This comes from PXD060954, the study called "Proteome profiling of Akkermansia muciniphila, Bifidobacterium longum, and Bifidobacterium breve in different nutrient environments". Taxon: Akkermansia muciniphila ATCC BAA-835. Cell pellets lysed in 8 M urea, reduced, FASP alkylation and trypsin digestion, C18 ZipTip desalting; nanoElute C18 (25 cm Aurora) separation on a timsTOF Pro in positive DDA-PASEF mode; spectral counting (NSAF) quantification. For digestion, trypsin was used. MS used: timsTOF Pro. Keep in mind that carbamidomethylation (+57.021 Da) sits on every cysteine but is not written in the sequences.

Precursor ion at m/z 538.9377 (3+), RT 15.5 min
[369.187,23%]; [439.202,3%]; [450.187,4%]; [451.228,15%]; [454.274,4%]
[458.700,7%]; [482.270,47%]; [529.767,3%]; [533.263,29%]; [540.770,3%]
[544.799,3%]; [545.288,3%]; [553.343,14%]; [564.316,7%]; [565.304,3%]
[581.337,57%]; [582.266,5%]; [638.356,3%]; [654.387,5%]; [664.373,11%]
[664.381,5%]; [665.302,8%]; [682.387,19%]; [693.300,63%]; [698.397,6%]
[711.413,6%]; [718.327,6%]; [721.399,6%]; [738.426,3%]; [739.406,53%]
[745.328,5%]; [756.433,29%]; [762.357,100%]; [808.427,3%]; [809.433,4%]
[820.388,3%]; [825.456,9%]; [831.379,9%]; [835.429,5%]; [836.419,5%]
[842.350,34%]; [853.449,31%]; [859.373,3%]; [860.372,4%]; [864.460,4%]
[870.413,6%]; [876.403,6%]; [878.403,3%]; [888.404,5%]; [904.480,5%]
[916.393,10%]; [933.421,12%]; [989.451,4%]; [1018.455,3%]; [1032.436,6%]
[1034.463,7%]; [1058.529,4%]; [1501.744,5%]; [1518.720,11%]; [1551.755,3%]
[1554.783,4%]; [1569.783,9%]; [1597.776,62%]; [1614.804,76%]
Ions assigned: 451.228 is y3+; 582.266 is y4+; 665.302 is y5+; 762.357 is y6+; 876.403 is y7+; 933.421 is y8+; 1034.463 is y9+; 369.187 is b3+; 482.270 is b4+; 581.337 is b5+; 682.387 is b6+; 739.406 is b7+; 853.449 is b8+; 745.328 is y6-NH3+; 859.373 is y7-NH3+; 916.393 is y8-NH3+; 458.700 is y8-NH3++; 564.316 is b5-NH3+; 721.399 is b7-H2O+; 836.419 is b8-NH3+; 454.274 is a4+; 553.343 is a5+; 654.387 is a6+; 711.413 is a7+; 825.456 is a8+; 533.263 is precursor-NH3+++; 1614.804 is precursor+; 860.372 is y7-NH3+ M+1
Best hit: RPDLVTGNPT[-18.0106]MFER
Confidence: good
Mods: dehydration on T10 | Theoretical neutral mass: 1613.7984 Da | Precursor mass error: -4.4 ppm | Intensity explained: 63% | Cleavages seen: 9 of 13 | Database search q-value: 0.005 | Species: Akkermansia muciniphila | Stretches of unproven order: R1-D3, F12-R14